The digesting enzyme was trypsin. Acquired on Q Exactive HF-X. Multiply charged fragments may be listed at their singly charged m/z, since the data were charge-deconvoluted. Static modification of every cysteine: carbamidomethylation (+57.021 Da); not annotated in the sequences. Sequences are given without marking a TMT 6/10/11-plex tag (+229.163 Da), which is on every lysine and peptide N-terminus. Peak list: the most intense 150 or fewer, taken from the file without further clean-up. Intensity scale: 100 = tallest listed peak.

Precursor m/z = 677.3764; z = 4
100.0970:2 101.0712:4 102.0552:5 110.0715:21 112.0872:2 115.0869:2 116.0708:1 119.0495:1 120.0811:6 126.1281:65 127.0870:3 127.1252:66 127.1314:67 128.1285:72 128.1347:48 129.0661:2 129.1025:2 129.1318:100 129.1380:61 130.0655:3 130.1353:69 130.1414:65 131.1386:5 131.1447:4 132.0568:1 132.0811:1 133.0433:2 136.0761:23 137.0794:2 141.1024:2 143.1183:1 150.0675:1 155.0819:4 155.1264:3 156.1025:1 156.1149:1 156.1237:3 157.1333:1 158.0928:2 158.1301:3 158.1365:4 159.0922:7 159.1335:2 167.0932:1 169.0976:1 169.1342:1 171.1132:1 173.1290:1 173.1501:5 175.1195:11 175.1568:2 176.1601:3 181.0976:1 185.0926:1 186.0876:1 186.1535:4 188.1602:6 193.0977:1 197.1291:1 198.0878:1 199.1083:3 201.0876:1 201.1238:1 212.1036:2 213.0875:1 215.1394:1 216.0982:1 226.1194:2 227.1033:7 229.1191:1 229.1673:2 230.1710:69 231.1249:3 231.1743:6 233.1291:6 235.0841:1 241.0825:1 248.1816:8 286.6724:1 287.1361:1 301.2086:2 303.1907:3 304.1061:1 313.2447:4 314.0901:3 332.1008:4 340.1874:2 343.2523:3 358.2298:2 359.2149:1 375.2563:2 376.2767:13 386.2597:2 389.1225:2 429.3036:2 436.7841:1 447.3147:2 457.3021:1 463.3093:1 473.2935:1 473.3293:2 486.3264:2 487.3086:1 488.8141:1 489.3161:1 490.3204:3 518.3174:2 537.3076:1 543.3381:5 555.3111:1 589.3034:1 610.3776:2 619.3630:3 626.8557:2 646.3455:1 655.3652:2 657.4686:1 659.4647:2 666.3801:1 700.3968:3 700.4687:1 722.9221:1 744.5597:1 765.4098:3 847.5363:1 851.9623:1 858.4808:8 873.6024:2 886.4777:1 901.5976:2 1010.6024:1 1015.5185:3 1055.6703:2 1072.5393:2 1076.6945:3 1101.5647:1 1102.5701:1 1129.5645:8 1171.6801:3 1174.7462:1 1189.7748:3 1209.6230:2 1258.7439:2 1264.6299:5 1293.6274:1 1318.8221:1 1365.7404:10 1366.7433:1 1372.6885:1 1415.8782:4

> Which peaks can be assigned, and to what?
376.2767	y1
490.3204	y2
619.3630	y3
488.8141	y4(2+)
286.6724	b3(2+)
700.3968	b5
886.4777	b6
1015.5185	b7
1072.5393	b8
1129.5645	b9
473.2935	y2-NH3
555.3111	b3-NH3
858.4808	a6
1101.5647	a9
102.0552	imm E
112.0872	imm R-NH3
136.0761	imm Y
159.0922	imm W
230.1710	intact tag
126.1281	tag reporter
127.1252	tag reporter
127.1314	tag reporter
128.1285	tag reporter
128.1347	tag reporter
129.1318	tag reporter
129.1380	tag reporter
130.1353	tag reporter
130.1414	tag reporter
131.1386	tag reporter
131.1447	tag reporter
137.0794	imm Y isotope
231.1743	intact tag isotope
489.3161	y4(2+) isotope

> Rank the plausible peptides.
RGEAGWEGGYPEIVKENK, probability 0.99